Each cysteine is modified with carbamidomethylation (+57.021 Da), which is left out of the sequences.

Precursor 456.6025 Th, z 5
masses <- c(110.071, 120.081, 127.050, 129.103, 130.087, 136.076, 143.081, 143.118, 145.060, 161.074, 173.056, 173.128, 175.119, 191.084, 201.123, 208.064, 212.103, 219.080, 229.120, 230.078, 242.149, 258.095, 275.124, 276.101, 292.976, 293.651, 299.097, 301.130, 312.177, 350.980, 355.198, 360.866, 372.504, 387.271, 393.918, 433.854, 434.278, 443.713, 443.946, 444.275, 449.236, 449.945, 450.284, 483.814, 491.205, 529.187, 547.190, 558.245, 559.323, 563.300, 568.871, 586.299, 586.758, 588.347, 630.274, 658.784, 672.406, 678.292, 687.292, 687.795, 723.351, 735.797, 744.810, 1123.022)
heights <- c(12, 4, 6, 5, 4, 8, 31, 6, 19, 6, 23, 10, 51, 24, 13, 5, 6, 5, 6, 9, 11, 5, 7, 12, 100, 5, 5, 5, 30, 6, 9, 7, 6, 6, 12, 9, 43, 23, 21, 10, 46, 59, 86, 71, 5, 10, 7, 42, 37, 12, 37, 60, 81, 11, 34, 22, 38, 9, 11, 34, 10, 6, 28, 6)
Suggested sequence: SMGMASLLDGGSGGGDYHHHHR, 0.99
Mods: none; Chemical formula: C93H139N33O31S2; Monoisotopic mass: 2277.9756 Da; Matched intensity: 40%; Bond coverage: 15 of 21; From protein: Hepatocyte nuclear factor 6 (ONECUT1, Q9UBC0); Precursor neutral mass: 2277.976 Da
Fragment matches:
- imm. H, 110.071
- imm. Y, 136.076
- y1, 175.119
- a2, 191.084
- b2, 219.080
- DGG internal, 230.078
- b3, 276.101
- y4^2+, 293.651
- y2, 312.177
- y9^3+, 372.504
- y6^2+, 443.713
- y3, 449.236
- y9^2+, 558.245
- y4, 586.299
- y10^2+, 586.758
- y11^2+, 630.274
- y12^2+, 658.784
- b7, 678.292
- y13^2+, 687.292
- y5, 723.351
- y14-18^2+, 735.797
- y14^2+, 744.810

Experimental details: Taxon: Homo sapiens. The proteins underwent trypsin digestion. Dissociation method: HCD.